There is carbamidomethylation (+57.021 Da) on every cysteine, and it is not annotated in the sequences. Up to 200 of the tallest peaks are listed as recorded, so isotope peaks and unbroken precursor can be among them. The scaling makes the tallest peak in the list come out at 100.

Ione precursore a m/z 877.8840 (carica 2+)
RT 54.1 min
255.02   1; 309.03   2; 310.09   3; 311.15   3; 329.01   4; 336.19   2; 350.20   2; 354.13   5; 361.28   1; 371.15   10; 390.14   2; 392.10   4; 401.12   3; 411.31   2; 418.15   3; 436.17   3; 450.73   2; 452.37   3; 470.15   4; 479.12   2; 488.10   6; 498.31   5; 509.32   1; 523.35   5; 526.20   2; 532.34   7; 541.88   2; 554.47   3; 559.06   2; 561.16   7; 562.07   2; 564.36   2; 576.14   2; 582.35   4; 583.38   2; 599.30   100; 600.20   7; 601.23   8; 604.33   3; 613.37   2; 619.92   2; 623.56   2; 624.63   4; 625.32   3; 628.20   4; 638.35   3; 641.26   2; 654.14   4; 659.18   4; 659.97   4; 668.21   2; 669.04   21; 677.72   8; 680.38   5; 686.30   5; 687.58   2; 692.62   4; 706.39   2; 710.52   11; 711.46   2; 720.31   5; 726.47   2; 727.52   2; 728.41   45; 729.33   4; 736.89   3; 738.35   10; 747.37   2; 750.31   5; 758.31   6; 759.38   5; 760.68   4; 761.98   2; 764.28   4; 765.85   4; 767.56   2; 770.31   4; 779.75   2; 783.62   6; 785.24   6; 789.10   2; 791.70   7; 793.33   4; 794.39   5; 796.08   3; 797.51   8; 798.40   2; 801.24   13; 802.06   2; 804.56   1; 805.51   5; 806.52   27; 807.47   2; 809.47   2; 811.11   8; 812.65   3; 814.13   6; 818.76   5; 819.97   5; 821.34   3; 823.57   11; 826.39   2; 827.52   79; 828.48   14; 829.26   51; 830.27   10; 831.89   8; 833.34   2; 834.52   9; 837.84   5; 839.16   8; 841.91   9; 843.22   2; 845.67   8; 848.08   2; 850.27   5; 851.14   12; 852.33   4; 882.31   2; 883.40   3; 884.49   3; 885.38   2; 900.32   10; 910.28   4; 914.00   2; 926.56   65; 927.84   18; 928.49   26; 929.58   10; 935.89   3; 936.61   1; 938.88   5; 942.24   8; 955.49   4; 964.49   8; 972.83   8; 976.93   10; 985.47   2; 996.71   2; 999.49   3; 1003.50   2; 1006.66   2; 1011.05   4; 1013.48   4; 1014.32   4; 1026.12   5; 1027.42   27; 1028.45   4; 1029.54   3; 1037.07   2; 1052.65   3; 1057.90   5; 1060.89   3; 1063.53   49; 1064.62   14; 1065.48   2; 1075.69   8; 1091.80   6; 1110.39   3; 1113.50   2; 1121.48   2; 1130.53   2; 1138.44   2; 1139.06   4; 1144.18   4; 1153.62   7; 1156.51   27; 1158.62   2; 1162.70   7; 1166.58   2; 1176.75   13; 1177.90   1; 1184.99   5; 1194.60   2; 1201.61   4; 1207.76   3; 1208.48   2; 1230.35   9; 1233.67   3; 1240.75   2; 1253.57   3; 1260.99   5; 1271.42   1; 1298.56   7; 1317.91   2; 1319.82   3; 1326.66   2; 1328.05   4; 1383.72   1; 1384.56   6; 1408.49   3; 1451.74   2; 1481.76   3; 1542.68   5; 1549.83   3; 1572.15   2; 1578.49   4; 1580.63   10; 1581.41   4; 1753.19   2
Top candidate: (+27.99)-DCDCLHVVEPMPVR (moderate, 75%); something unlisted (very weak, 25%)
Measured neutral mass: 1753.753 Da
Ions assigned: y3 (371.15); b3-18 (401.12); b4-18 (561.16); b4-18 isotope (562.07); y5-17 (582.35); y5 (599.30); y5 isotope (600.20); y11^2 (669.04); y6-18 (710.52); y6 (728.41); y6 isotope (729.33); y13-18^2 (797.51); a6 (801.24); y13^2 (806.52); y7-18 (809.47); b6-18 (811.11); y7 (827.52); y7 isotope (828.48); b6 (829.26); b6 isotope (830.27); a7 (900.32); b7-18 (910.28); y8 (926.56); b7 (928.49); b7 isotope (929.58); b8 (1027.42); b8 isotope (1028.45); y9 (1063.53); y9 isotope (1064.62); b9 (1156.51); y10 (1176.75); y10 isotope (1177.90); b10 (1253.57); b11 (1384.56); b12 (1481.76); b13 (1580.63)

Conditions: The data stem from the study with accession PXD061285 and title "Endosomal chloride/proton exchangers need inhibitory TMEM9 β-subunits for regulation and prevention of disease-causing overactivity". Sampled organism(s): Mus musculus. Cleavage enzyme: trypsin. Mass spectrometer LTQ Orbitrap Elite, fragmentation CID. The fragment scans are low resolution (about ±0.5 m/z).